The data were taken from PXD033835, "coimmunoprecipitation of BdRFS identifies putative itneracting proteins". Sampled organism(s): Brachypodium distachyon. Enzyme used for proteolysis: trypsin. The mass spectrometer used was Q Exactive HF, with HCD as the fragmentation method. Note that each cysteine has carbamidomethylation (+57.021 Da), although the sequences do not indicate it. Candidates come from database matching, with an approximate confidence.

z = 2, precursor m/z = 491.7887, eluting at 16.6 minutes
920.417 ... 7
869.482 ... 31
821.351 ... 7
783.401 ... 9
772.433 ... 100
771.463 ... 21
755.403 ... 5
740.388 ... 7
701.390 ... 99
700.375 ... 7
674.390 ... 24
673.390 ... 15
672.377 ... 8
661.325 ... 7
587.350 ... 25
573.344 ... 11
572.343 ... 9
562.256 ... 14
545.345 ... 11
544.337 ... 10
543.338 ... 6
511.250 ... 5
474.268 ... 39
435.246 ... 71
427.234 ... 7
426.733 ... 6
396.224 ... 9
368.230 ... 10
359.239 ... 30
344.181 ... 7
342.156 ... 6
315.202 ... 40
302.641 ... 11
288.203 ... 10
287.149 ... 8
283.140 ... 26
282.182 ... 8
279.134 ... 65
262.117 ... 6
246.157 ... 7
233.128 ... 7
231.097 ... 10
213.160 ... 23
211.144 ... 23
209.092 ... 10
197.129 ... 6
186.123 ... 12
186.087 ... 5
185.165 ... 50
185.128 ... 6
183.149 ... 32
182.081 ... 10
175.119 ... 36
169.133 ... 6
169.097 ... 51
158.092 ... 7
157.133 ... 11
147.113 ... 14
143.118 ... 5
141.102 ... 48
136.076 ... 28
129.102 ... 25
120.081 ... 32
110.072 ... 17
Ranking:
  LPANIDLAR (99%)
Modified residues: none; Molecular formula: C43H75N13O13; Theoretical neutral mass: 981.5607 Da; Intensity explained: 55%; Bond coverage: 8 of 8; Observed mass: 981.563 Da; Order not shown by the fragments: none
Peak labels:
772.433 y7
701.390 y6
435.246 y8²⁺
169.097 internal PA
141.102 internal PA-CO
474.268 y4
175.119 y1
183.149 a2
869.482 y8
359.239 y3
283.140 internal PAN
587.350 y5
211.144 b2
157.133 internal LA-CO
368.230 a4
396.224 b4
282.182 b3
158.092 y1-NH3
246.157 y2
427.234 y8-NH3²⁺ iso1
426.733 y8-NH3²⁺
185.128 internal LA
755.403 y7-NH3
186.087 internal AN
511.250 internal PANID